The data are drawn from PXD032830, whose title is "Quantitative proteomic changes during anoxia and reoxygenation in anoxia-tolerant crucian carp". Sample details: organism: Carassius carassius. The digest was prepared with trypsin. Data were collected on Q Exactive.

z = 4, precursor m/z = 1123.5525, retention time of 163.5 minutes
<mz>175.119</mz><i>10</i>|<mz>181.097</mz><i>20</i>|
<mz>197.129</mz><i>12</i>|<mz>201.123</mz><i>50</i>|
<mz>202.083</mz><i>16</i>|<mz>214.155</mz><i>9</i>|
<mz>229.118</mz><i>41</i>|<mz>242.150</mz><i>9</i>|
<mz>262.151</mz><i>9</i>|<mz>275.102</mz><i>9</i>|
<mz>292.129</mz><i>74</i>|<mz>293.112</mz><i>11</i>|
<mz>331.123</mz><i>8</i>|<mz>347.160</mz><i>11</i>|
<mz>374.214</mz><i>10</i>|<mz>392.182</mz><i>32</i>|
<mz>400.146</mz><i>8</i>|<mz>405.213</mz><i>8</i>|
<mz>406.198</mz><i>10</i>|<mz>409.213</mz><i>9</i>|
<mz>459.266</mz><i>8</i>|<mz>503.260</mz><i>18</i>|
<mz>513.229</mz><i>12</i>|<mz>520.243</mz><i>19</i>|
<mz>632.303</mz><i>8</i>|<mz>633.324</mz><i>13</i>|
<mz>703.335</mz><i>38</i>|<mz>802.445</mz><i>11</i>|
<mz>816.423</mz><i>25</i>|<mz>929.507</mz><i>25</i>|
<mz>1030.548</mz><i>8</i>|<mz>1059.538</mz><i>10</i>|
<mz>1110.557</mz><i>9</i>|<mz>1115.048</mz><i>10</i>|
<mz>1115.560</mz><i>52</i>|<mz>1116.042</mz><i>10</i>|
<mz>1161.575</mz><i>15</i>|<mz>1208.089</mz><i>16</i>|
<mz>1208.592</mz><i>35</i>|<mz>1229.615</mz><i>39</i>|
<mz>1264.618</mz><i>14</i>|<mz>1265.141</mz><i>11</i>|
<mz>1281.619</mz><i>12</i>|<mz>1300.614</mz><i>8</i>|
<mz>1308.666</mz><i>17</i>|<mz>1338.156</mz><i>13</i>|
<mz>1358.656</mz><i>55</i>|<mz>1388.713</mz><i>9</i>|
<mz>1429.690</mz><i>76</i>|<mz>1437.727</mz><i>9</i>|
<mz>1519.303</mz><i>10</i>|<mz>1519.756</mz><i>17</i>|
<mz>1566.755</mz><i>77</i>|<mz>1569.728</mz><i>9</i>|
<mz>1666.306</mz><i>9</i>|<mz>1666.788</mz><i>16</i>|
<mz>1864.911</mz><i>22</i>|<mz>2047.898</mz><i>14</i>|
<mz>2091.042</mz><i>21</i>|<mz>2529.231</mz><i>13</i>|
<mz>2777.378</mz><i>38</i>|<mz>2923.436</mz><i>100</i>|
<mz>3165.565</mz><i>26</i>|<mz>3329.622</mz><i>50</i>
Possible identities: {"DLYQLSNSEIYEIFTFLGEHGGIAQVHAENGEIIAEEQAR": 0.99}
PTMs: none
Formula: C199H300N52O67
Monoisotopic mass: 4490.1666 Da
Error: +3.2 ppm
Cleavages seen: 23 of 39
Neutral mass: 4490.181 Da
Fragment ions: 175.119 y1 | 374.214 y3 | 503.260 y4 | 632.303 y5 | 703.335 y6 | 816.423 y7 | 929.507 y8 | 1115.560 y10 | 1229.615 y11 | 1358.656 y12 | 1429.690 y13 | 1566.755 y14 | 1864.911 y17 | 1115.048 y21++ | 1208.089 y23++ | 1264.618 y24++ | 1338.156 y25++ | 2923.436 y27 | 3165.565 y29 | 229.118 b2 | 392.182 b3 | 520.243 b4 | 633.324 b5 | 201.123 a2 | 202.083 SN internal | 214.155 QL-CO internal | 242.150 QL internal | 275.102 YE-H2O internal | 292.129 YQ internal | 293.112 YE internal | 331.123 NSE internal | 405.213 LYQ internal | 406.198 EIY internal | 1208.592 y23++ isotope